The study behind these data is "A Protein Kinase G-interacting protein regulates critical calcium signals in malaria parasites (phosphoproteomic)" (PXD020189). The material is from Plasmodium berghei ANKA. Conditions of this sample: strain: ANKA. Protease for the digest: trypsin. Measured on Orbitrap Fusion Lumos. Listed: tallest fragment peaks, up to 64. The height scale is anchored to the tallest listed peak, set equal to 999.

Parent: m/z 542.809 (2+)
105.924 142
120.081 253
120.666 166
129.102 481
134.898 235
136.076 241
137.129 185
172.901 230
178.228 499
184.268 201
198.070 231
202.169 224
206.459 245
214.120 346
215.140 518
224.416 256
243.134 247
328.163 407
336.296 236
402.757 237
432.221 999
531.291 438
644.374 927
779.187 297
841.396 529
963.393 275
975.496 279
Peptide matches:
  VNNILVGNNK, probability 0.99
Calculated mass: 1083.6037 Da | Protein: inositol-3-phosphate synthase (PBANKA_1111400, A0A509ANT7) | Residues: 215-224
Assigned peaks:
432.221: y4
531.291: y5
644.374: y6
214.120: b2
328.163: b3
129.102: y1-H2O